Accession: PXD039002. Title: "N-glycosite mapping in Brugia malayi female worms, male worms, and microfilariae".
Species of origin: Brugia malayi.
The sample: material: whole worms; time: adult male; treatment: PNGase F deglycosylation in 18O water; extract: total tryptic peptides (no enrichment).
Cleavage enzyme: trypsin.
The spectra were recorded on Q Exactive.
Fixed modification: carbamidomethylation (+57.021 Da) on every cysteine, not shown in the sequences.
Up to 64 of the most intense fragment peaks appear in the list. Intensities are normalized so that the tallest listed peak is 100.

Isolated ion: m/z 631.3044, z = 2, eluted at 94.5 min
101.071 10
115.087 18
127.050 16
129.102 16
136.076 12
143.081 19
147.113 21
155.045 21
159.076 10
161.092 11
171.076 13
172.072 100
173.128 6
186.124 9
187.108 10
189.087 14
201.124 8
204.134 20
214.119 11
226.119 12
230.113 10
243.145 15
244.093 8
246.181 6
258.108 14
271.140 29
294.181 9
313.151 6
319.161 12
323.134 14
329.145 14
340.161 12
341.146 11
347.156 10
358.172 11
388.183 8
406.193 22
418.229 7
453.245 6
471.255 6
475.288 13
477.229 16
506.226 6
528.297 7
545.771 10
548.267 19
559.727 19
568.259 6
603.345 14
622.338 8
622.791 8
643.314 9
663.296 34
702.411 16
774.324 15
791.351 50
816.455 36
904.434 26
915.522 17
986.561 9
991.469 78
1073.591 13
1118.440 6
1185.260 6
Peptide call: GNVSIQDAASDGK
Conf.: near certain
Mods: none
Chemical formula: C50H84N16O22
Calculated monoisotopic mass: 1260.5946 Da
Mass error: -0.3 ppm
Bond coverage: 11 of 12
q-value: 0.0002
Observed mass: 1260.594 Da
Fragment assignments: 147.113 [y1] | 204.134 [y2] | 319.161 [y3] | 406.193 [y4] | 477.229 [y5] | 548.267 [y6] | 663.296 [y7] | 791.351 [y8] | 904.434 [y9] | 991.469 [y10] | 545.771 [y11++] | 172.072 [b2] | 271.140 [b3] | 358.172 [b4] | 471.255 [b5] | 129.102 [y1-H2O] | 186.124 [y2-H2O] | 187.108 [y2-NH3] | 388.183 [y4-H2O] | 774.324 [y8-NH3] | 155.045 [b2-NH3] | 340.161 [b4-H2O] | 341.146 [b4-NH3] | 453.245 [b5-H2O] | 243.145 [a3] | 622.791 [p-NH3++] | 115.087 [AA-CO internal] | 143.081 [AA internal] | 159.076 [AS internal] | 173.128 [SI-CO internal] | 201.124 [SI internal] | 214.119 [NV internal] | 230.113 [AAS internal] | 244.093 [QD internal] | 258.108 [DAA internal] | 101.071 [imm Q]